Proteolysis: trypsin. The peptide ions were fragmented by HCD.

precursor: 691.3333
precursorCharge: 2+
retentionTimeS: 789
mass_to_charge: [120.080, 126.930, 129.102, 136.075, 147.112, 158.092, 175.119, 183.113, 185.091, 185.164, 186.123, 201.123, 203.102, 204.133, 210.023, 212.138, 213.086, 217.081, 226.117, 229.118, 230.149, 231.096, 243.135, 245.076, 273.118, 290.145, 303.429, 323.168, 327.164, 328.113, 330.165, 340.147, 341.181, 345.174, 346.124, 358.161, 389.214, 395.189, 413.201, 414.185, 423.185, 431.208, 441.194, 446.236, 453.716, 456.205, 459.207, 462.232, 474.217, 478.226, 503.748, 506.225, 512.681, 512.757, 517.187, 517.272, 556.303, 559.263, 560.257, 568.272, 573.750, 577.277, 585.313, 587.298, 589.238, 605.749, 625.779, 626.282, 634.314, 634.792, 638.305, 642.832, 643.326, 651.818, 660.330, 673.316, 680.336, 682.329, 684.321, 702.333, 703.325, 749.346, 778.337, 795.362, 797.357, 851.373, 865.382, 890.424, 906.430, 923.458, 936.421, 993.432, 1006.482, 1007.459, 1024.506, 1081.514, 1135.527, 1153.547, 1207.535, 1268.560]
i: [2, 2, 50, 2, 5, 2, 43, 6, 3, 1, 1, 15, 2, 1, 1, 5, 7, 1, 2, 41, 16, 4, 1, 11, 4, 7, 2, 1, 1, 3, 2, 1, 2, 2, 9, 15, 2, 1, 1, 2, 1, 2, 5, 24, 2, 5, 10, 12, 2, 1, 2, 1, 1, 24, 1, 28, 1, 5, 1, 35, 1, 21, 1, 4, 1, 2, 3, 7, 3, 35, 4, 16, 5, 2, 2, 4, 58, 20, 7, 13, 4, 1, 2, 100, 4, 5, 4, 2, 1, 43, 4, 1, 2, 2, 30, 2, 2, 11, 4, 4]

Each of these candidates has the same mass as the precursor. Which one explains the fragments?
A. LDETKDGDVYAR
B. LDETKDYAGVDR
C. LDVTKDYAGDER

Choose B, LDETKDYAGVDR. Ion types: b and y; matched: 17 for A, 21 for B and 7 for C.

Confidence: confident
Identified fragments:
ion	m/z
imm(Y)	136.075
y1-NH3	158.092
y1	175.119
a2	201.123
int. ET-CO	203.102
int. TK-H2O	212.138
int. ET-H2O	213.086
int. DE-CO	217.081
b2	229.118
int. TK	230.149
int. ET	231.096
int. DE	245.076
y2-NH3	273.118
y2	290.145
int. TKD-H2O	327.164
int. DET-H2O	328.113
a3	330.165
b3-H2O	340.147
int. TKD	345.174
int. DET	346.124
b3	358.161
y3	389.214
b4-H2O	441.194
y4	446.236
y8-NH3 2+	453.716
b4	459.207
y8 2+	462.232
int. DETK	474.217
int. KDYA	478.226
y9-H2O 2+	503.748
y9 2+	512.757
y5	517.272
y10-H2O 2+	568.272
y10 2+	577.277
b5	587.298
y11-H2O 2+	625.779
y11-NH3 2+	626.282
y11 2+	634.792
y6	680.336
prec-H2O 2+	682.329
b6-H2O	684.321
b6	702.333
y7-NH3	778.337
y7	795.362
y8-NH3	906.430
y8	923.458
b8	936.421
y9	1024.506
y10-H2O	1135.527
y10	1153.547
b11	1207.535